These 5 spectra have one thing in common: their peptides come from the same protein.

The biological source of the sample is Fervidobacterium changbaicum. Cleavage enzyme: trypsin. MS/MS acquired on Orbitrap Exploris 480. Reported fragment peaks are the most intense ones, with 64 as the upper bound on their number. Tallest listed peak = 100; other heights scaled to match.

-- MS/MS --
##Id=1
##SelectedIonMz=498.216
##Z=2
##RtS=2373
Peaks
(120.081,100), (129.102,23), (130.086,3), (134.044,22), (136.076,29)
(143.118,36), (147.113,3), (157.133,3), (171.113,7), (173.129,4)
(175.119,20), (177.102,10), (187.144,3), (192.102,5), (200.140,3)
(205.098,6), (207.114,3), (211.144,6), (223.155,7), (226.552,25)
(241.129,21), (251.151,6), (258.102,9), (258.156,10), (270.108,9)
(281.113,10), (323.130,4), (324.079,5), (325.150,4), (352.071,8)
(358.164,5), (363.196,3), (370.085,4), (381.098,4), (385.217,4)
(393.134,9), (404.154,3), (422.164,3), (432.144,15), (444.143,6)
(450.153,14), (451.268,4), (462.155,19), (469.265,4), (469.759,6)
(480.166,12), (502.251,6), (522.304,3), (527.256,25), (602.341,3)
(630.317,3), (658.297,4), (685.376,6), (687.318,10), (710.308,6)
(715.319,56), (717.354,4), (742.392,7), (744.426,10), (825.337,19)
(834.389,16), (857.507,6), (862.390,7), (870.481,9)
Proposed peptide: TRPGDMGFD (98%)
Fragment matches: 134.044 is y1, 281.113 is y2, 258.156 is b2, 527.256 is b5, 658.297 is b6, 715.319 is b7, 358.164 is b7++, 862.390 is b8, 241.129 is b2-NH3, 834.389 is a8, 270.108 is int(PGD), 120.081 is Imm-F

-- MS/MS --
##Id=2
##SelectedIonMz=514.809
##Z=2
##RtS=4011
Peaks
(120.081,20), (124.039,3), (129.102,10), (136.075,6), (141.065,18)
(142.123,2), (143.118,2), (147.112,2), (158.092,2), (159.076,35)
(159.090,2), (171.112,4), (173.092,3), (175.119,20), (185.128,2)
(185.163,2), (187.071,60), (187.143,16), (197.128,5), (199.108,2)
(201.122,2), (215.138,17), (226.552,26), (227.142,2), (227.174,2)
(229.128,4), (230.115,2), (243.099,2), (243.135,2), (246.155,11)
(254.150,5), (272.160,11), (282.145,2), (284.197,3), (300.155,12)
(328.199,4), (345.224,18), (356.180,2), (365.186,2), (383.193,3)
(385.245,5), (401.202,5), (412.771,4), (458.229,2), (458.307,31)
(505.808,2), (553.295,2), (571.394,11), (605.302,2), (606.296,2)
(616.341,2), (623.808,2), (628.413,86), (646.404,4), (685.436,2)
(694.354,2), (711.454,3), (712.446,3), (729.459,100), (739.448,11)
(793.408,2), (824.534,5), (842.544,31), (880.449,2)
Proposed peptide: GELTGLLVAR (99%)
Fragment matches: 175.119 is y1, 246.155 is y2, 345.224 is y3, 458.307 is y4, 571.394 is y5, 628.413 is y6, 729.459 is y7, 842.544 is y8, 187.071 is b2, 300.155 is b3, 401.202 is b4, 158.092 is y1-NH3, 229.128 is y2-NH3, 328.199 is y3-NH3, 711.454 is y7-H2O, 824.534 is y8-H2O, 412.771 is y8-H2O++, 282.145 is b3-H2O, 383.193 is b4-H2O, 553.295 is b6-H2O, 159.076 is a2, 272.160 is a3, 143.118 is int(GL-CO), 171.112 is int(GL), 187.143 is int(LT-CO), 197.128 is int(LT-H2O), 215.138 is int(LT), 227.174 is int(LL), 243.135 is int(EL), 284.197 is int(GLL), 385.245 is int(LTGL)

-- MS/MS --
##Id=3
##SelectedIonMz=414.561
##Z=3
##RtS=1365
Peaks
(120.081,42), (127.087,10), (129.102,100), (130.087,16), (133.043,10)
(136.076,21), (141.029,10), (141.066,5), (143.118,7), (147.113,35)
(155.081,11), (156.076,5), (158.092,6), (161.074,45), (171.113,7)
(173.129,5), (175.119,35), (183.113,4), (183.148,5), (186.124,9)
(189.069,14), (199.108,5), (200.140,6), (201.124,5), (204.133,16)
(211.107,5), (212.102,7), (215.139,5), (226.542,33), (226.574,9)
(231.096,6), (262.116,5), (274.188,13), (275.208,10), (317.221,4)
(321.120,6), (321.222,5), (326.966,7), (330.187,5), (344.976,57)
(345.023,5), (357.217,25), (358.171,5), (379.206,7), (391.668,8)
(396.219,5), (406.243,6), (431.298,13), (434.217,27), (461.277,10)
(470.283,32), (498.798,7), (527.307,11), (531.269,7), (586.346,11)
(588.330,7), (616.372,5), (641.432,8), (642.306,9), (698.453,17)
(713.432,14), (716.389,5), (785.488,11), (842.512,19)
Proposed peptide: GMGGPGSGPIGVKK (99%)
Fragment matches: 147.113 is y1, 275.208 is y2, 431.298 is y4, 641.432 is y6, 321.222 is y6++, 698.453 is y7, 785.488 is y8, 842.512 is y9, 470.283 is y10++, 498.798 is y11++, 527.307 is y12++, 189.069 is b2, 129.102 is y1-H2O, 130.087 is y1-NH3, 461.277 is y10-H2O++, 161.074 is a2, 212.102 is int(GGP)

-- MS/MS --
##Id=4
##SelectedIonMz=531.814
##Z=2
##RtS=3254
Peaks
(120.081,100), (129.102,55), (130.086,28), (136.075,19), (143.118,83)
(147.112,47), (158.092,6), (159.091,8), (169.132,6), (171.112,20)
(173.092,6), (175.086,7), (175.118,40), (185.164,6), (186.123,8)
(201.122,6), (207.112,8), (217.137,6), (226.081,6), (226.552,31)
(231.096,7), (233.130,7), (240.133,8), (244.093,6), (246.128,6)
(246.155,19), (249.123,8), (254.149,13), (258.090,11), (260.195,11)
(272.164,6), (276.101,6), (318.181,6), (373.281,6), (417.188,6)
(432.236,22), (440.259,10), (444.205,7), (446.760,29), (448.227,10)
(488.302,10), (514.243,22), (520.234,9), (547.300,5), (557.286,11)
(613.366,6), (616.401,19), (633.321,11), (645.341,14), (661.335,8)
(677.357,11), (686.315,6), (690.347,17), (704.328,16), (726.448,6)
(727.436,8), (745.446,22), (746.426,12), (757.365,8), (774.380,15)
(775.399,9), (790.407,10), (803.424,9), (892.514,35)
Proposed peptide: GLFEKDILK (99%)
Fragment matches: 147.112 is y1, 260.195 is y2, 373.281 is y3, 488.302 is y4, 616.401 is y5, 745.446 is y6, 892.514 is y7, 446.760 is y7++, 171.112 is b2, 318.181 is b3, 690.347 is b6, 803.424 is b7, 129.102 is y1-H2O, 130.086 is y1-NH3, 727.436 is y6-H2O, 143.118 is a2, 120.081 is Imm-F

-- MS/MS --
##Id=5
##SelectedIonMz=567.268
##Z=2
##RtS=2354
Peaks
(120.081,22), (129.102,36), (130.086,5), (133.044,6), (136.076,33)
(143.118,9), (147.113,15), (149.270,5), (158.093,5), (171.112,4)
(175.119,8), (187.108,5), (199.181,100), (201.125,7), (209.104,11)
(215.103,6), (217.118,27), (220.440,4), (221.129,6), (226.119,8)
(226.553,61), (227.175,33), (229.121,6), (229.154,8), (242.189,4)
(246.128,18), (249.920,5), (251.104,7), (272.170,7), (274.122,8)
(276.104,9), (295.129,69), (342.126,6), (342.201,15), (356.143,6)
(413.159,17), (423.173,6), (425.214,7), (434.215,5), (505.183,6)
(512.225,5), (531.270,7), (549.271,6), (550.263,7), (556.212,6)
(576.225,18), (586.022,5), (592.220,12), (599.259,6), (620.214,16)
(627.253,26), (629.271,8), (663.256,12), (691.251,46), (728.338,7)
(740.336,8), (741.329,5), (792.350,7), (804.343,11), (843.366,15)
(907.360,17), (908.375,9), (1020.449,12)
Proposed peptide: ILDYGM(ox)HAPT (99%)
Fragment matches: 217.118 is y2, 425.214 is y4, 629.271 is y6, 907.360 is y8, 1020.449 is y9, 227.175 is b2, 342.201 is b3, 728.338 is y7-CH4SO, 843.366 is y8-CH4SO, 199.181 is a2, 342.126 is int(GM(ox)H), 413.159 is int(GM(ox)HA), 505.183 is int(YGM(ox)H), 136.076 is Imm-Y

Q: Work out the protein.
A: Probable glycine dehydrogenase (decarboxylating) subunit 2 (gcvPB, A0ABX5QRC0).

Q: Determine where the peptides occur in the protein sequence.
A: GELTGLLVAR (133-142), GLFEKDILK (214-222), TRPGDMGFD (248-256), GMGGPGSGPIGVKK (271-284), ILDYGMHAPT (396-405).

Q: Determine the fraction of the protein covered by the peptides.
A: They cover 52 of 477 residues (11%).